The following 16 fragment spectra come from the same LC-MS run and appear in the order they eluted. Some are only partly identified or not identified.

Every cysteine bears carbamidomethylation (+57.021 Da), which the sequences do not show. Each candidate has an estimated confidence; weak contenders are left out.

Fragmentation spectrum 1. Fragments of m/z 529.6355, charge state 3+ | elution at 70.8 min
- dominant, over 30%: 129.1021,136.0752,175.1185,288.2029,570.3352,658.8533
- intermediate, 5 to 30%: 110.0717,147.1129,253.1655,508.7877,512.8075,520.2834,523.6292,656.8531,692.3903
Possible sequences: {"LRYEALNRPAQVR isolated at M+1": 0.90}
Matched intensity: 70% | Organism: Pseudomonas putida
Fragment annotation: y1 at 175.1185 | y11 2+ at 658.8533 | y5 at 570.3352 | Y immonium at 136.0752 | parent-NH3 3+ at 523.6292 | y9 2+ at 512.8075 | b8 2+ at 508.7877 | b11 2+ at 656.8531 | b2-NH3 at 253.1655

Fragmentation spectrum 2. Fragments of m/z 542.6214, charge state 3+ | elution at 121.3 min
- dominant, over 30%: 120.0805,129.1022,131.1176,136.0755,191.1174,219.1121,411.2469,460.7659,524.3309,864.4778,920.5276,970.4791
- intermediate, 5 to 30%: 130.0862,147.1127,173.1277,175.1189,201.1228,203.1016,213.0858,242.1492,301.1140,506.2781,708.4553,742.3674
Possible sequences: {"LQENGYPDALIVHR isolated at M+1": 0.90}
Matched intensity: 39% | Organism: Pseudomonas putida
Fragment annotation: Y immonium at 136.0755 | y8 at 920.5276 | y4 at 524.3309 | y8 2+ at 460.7659 | y3 at 411.2469 | y1 at 175.1189 | b2 at 242.1492 | internal ENG at 301.1140 | y6 at 708.4553

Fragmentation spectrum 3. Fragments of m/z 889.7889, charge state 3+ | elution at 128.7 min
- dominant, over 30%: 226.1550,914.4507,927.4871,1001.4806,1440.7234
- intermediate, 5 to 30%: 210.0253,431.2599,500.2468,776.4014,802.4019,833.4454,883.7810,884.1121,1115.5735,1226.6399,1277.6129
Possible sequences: {"RGECQVALSPKPLDIAEAGQDGNLK isolated at M+1": 0.90}
Matched intensity: 83% | Organism: Pseudomonas putida
Fragment annotation: b9 at 1001.4806 | y14 at 1440.7234 | internal PK at 226.1550 | b8 at 914.4507 | parent-NH3 3+ M+1 at 884.1121 | b11 at 1226.6399 | b14 2+ at 776.4014 | y8 at 802.4019 | y11 at 1115.5735 | y16 2+ at 833.4454 | y4 at 431.2599 | parent-NH3 3+ at 883.7810

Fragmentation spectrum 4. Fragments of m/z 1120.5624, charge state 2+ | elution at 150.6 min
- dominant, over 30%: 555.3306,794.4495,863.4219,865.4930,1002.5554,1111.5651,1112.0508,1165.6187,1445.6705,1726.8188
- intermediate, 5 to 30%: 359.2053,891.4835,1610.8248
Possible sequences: {"TNQDGINFALYHAPAAPVPSR isolated at M+1": 0.90}
Matched intensity: 68% | Organism: Pseudomonas putida
Fragment annotation: y8 at 794.4495 | y9 at 865.4930 | parent-NH3 2+ at 1111.5651 | y10 at 1002.5554 | y5 at 555.3306 | y11 at 1165.6187 | b13 at 1445.6705 | y15 at 1610.8248 | y3 at 359.2053

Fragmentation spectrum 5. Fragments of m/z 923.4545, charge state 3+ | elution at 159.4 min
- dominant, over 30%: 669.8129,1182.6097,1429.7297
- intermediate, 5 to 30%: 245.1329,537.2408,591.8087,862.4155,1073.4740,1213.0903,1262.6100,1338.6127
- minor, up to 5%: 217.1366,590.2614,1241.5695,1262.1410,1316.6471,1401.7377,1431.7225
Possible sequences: {"IMVSAEELASRELPPAPQGNDLGCGR isolated at M+1": 0.60}
Fragment annotation: y13 2+ at 669.8129 | b13 at 1429.7297 | y13 at 1338.6127 | y10 at 1073.4740 | y10 2+ at 537.2408 | b2 at 245.1329 | a13 at 1401.7377 | y12 at 1241.5695 | a2 at 217.1366 | b12 at 1316.6471

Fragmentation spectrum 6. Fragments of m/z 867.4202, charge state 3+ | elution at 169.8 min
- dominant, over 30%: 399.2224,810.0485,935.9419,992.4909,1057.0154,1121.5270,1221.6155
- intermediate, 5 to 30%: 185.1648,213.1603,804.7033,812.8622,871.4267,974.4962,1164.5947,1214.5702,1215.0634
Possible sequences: {"GLWEELESHRQSGDAIQQEMVR isolated at M+2": 0.90}
Matched intensity: 66% | Organism: Pseudomonas putida
Fragment annotation: y19 2+ at 1121.5270 | y18 2+ at 1057.0154 | y17 2+ at 992.4909 | y20 3+ at 810.0485 | y16 2+ at 935.9419 | y20 2+ M+1 at 1215.0634 | y15 2+ at 871.4267 | y8 at 974.4962 | y20 2+ at 1214.5702 | b14 2+ at 812.8622

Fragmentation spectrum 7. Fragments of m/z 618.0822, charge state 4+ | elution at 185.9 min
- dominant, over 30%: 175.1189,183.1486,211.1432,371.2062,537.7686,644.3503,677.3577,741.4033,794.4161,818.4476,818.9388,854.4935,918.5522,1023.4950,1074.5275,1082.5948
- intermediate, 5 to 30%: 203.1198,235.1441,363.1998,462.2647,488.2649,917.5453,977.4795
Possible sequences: {"LIRPGMSVIDLGAAPGGWSQVTSR isolated at M+1": 0.45, "IIRPGMSVIDLGAAPGGWSQVTSR isolated at M+1": 0.45}
Mass alone cannot separate the I and L versions.
Fragment annotation, assuming the first: y10 2+ at 537.7686 | b8 at 854.4935 | y6 at 677.3577 | y10 at 1074.5275 | b10 at 1082.5948 | y1 at 175.1189 | y9 at 977.4795 | y3 at 363.1998 | y4 at 462.2647

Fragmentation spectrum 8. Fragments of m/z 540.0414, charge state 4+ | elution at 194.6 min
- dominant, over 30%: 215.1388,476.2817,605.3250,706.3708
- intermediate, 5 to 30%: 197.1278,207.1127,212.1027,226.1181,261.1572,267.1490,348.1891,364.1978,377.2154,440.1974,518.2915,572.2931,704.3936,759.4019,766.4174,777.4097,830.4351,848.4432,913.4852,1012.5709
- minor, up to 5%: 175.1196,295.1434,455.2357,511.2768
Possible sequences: {"FGHLPTIFVPGGPMVSGISNK isolated at M+2": 0.45, "FGHLPTLFVPGGPMVSGISNK isolated at M+2": 0.45}
Mass alone cannot separate the I and L versions.
Fragment annotation, assuming the first: y6 at 605.3250 | y12 2+ at 572.2931 | y3 at 348.1891 | b8 at 913.4852 | internal PGG at 212.1027 | b7 at 766.4174 | internal PGGPM at 440.1974 | y7 at 704.3936 | y5 at 518.2915 | y2 at 261.1572 | b9 at 1012.5709 | b4 at 455.2357

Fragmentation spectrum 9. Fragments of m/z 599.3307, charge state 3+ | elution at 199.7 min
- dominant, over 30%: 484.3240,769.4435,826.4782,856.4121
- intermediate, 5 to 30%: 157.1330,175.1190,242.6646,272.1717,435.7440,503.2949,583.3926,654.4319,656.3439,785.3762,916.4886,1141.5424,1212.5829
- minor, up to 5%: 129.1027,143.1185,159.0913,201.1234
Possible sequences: {"DAERLAEALGDAVPLVR isolated at M+1": 0.99}
Matched intensity: 84% | Organism: Pseudomonas putida
Fragment annotation: y4 at 484.3240 | b8 at 856.4121 | y8 at 826.4782 | y7 at 769.4435 | b7 at 785.3762 | y1 at 175.1190 | b6 at 656.3439 | y6 at 654.4319 | y5 at 583.3926 | y4 2+ at 242.6646 | b12 at 1212.5829 | b11 at 1141.5424

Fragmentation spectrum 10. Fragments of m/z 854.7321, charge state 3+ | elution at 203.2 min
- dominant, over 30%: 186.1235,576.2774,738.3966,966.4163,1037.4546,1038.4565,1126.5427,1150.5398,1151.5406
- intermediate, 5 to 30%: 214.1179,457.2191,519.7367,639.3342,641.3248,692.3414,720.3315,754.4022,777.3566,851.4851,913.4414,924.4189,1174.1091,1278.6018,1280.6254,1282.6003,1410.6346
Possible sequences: {"ERGYDVGFNLMQIANCSESEIK isolated at M+2": 0.90}
Matched intensity: 67% | Organism: Pseudomonas putida
Fragment annotation: b9 at 1038.4565 | y9 at 1037.4546 | b10 at 1151.5406 | y8 at 966.4163 | y10 at 1150.5398 | b10 2+ at 576.2774 | b12 at 1410.6346 | y11 at 1278.6018 | b11 at 1282.6003 | b9 2+ at 519.7367 | y6 at 692.3414 | b8 at 924.4189 | b7 at 777.3566 | b6 at 720.3315

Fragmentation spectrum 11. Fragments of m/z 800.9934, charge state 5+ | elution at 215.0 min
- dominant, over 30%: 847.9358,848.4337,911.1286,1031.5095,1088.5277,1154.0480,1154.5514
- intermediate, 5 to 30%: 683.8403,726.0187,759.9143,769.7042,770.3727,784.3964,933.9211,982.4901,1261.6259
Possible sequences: {"FIWGTFADANGSPITIMNGYFPQGESRDHPTKFPAK isolated at M+3": 0.25, "FIWGTFADANGTPITVMNGYFPQGESRDHPTKFPAK isolated at M+3": 0.25, "FIWGTFADAN[+0.9840]GSPITIMNGYFPQGESRDHPTKFPAK isolated at M+2": 0.05}
Fragment annotation, assuming the first: y15 2+ M+1 at 848.4337 | y20 2+ M+1 at 1154.5514 | y15 2+ at 847.9358 | y24 3+ at 911.1286 | y19 2+ at 1088.5277 | y20 2+ at 1154.0480 | y18 2+ at 1031.5095 | y20 3+ at 769.7042 | y19 3+ at 726.0187

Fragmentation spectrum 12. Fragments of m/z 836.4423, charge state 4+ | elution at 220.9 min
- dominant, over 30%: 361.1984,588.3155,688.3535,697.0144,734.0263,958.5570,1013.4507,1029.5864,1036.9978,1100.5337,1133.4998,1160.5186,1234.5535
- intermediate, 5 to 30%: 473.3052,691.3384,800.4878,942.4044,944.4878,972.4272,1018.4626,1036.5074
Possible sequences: {"KLDPNLDHESPLHELFADQLASADLVVLNK isolated at M+1": 0.60}
Fragment annotation: y9 at 958.5570 | b19 2+ at 1100.5337 | y10 at 1029.5864 | b19 3+ at 734.0263 | b18 3+ at 691.3384 | b18 2+ at 1036.5074 | y7 at 800.4878 | y4 at 473.3052

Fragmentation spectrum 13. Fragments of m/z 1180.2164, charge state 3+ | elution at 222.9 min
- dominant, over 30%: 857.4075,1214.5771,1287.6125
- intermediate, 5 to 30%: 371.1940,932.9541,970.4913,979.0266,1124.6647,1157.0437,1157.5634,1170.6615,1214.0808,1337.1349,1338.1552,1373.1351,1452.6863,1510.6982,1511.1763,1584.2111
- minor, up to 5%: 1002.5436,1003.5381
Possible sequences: {"IEQFDCAVFNGEYVTGDIDEAYLDRIEQAR isolated at M+2": 0.60}
Fragment annotation: y22 2+ at 1287.6125 | y21 2+ M+1 at 1214.5771 | y20 2+ at 1157.0437 | y21 2+ at 1214.0808 | y23 2+ at 1337.1349 | y16 2+ at 932.9541 | b3 at 371.1940 | y25 2+ at 1452.6863

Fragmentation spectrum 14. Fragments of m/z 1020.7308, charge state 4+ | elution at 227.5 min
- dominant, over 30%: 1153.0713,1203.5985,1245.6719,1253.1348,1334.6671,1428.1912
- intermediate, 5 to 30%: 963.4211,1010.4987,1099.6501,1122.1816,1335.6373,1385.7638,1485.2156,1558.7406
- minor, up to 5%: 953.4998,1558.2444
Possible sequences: {"IEQFDCAVFN[+0.9840]GEYVTGDIDEAYLDRIEQARNDLAK isolated at M+1": 0.55}
Fragment annotation: y21 2+ at 1203.5985 | y20 2+ at 1153.0713 | y23 2+ at 1334.6671 | y22 2+ at 1253.1348 | y26 2+ at 1485.2156 | y17 2+ at 1010.4987 | b8 at 963.4211 | y27 2+ at 1558.7406

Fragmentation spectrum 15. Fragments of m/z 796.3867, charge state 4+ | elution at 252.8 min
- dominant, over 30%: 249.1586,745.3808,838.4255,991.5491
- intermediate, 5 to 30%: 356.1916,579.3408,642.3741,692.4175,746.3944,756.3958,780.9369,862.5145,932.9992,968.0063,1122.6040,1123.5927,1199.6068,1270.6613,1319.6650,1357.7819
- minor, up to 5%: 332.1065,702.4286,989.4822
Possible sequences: {"KDLTALMTDSQDWWPADFGHYGPLFIR isolated at M+2": 0.60}
Fragment annotation: y13 2+ at 745.3808 | y14 2+ at 838.4255 | b7-NH3 at 756.3958 | b6 at 642.3741 | y6 at 702.4286 | b9 at 989.4822

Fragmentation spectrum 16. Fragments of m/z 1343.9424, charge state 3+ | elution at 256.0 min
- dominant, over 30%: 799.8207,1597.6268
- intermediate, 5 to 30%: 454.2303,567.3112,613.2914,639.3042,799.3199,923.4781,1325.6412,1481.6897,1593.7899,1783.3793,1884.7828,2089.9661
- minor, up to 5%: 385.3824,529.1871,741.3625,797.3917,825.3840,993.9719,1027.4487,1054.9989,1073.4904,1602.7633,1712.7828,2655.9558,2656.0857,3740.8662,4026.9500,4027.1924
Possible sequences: {"IPNELPVDTAWEDIYQTSASSLPSNDDDEWDFTTR isolated at M+2": 0.60}
Fragment annotation: y13 at 1597.6268 | y13 2+ M+1 at 799.8207 | y13 2+ at 799.3199 | b5 at 567.3112 | y16 at 1884.7828 | b4 at 454.2303 | y5 at 639.3042 | b14 at 1593.7899 | internal PSNDD at 529.1871 | y6 at 825.3840

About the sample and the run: Organism of origin: Pseudomonas putida KT2440. Sample details: strain: PaW85 (KT2440 isogenic); material: whole cells; genotype: truA deletion; medium: M9 glucose + casamino acids; time: mid-log phase. Cleaved with trypsin. Spectra from LTQ Orbitrap XL.